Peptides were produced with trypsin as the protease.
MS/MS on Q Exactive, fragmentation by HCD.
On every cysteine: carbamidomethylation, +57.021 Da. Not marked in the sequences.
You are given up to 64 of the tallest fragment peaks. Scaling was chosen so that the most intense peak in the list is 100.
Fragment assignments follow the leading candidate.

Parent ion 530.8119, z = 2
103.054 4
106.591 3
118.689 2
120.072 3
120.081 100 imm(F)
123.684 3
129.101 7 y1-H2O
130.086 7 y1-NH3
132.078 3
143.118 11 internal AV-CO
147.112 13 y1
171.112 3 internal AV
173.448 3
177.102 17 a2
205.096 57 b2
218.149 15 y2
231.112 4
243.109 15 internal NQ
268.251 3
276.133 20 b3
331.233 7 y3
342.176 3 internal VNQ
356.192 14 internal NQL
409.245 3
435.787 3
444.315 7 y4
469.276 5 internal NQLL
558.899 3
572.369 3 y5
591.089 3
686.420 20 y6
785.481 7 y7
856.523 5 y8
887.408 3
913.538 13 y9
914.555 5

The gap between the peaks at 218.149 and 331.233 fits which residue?
That is a gap of 113.084, so it matches leucine or isoleucine (L/I) (residue mass 113.084).

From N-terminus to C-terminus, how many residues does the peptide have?
Residues: 10.

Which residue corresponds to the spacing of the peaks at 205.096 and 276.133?
Spacing 71.037 -> alanine (A), residue mass 71.037.

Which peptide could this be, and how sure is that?
FGAVNQLLAK
Chance of being right: 0.99
Other candidates: none found

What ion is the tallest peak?
The peak at m/z 120.081 is assigned to imm(F), which represents the immonium ion of phenylalanine.

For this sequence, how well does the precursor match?
The mass error is +1.5 ppm, as the calculated m/z is 530.8111.